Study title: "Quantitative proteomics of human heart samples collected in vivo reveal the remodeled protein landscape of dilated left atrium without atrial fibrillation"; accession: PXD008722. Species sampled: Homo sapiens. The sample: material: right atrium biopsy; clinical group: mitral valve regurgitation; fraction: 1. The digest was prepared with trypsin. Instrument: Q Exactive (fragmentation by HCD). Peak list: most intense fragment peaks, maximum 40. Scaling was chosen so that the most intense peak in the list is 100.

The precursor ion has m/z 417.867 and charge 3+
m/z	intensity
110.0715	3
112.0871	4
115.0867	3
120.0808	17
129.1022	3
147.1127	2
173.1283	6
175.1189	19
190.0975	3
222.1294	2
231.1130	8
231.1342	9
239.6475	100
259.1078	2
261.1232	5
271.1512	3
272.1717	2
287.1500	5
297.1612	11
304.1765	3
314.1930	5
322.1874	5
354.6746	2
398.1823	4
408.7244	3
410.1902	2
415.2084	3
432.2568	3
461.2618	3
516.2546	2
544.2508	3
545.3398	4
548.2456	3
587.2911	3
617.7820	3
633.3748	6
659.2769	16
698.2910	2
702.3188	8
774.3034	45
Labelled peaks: y3^2 at 239.6475, b6 at 774.3034, y1 at 175.1189, F immonium at 120.0808, b5 at 659.2769, y4^2 at 297.1612, y3-NH3^2 at 231.1342, a2 at 231.1130, y2-NH3 at 314.1930, b3-NH3 at 398.1823, R-NH3 immonium at 112.0871, internal FRED at 548.2456, b3 at 415.2084, y3-NH3 at 461.2618, b4 at 544.2508, internal FR at 304.1765, y6-H2O^2 at 410.1902, y5^2 at 354.6746, a4 at 516.2546, b2 at 259.1078
Top candidate: (pyro)-QFREDDFRR (confidence 0.99)
Modifications: cyclisation to pyroglutamate on the N-terminus; Molecular formula: C54H78N18O17; Monoisotopic mass: 1250.5792 Da; Bonds covered: 6 of 8; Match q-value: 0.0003; Protein match: Serine hydroxymethyltransferase, mitochondrial (SHMT2, P34897); Organism: Homo sapiens; Precursor neutral mass: 1250.579 Da